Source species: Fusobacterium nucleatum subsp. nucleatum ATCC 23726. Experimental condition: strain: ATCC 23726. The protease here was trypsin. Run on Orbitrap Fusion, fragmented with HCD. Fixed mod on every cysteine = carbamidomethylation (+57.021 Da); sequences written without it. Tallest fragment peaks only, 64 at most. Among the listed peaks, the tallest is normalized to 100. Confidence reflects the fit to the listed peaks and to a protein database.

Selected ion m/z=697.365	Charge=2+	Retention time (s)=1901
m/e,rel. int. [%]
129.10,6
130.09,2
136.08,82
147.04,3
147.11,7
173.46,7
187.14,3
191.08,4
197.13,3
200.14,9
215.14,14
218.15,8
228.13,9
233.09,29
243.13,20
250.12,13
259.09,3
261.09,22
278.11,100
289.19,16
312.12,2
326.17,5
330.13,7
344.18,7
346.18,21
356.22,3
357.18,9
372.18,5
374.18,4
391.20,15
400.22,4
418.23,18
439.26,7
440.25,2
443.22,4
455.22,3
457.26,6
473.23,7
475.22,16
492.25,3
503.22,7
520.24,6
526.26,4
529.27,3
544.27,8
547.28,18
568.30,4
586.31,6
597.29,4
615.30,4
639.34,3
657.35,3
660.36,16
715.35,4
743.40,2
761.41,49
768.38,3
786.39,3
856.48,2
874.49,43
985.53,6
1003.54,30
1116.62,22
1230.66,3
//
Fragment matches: 147.11 y1, 218.15 y2, 289.19 y3, 418.23 y4, 547.28 y5, 660.36 y6, 761.41 y7, 874.49 y8, 1003.54 y9, 1116.62 y10, 1230.66 y11, 278.11 b2, 391.20 b3, 520.24 b4, 129.10 y1-H2O, 130.09 y1-NH3, 200.14 y2-H2O, 400.22 y4-H2O, 529.27 y5-H2O, 743.40 y7-H2O, 856.48 y8-H2O, 985.53 y9-H2O, 261.09 b2-NH3, 374.18 b3-NH3, 503.22 b4-NH3, 250.12 a2, 492.25 a4, 187.14 internal IT-CO, 197.13 internal IT-H2O, 215.14 internal IT, 228.13 internal NL, 243.13 internal LE, 259.09 internal EE, 312.12 internal EEA-H2O, 326.17 internal EIT-H2O, 330.13 internal EEA, 344.18 internal EIT, 356.22 internal LEI, 357.18 internal NLE, 372.18 internal LEE, 443.22 internal LEEA, 473.23 internal TLEE, 136.08 Imm-Y
Proposed peptide: YNLEITLEEAAK (prob. 99%)
Modified residues: none
Elemental formula: C62H100N14O22
Theoretical neutral mass: 1392.7137 Da
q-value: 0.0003
From protein: Chaperone protein DnaJ (dnaJ, Q8RH03)
Location: 136-147
Organism: Fusobacterium nucleatum
Neutral mass: 1392.715 Da
Stretches of unproven order: none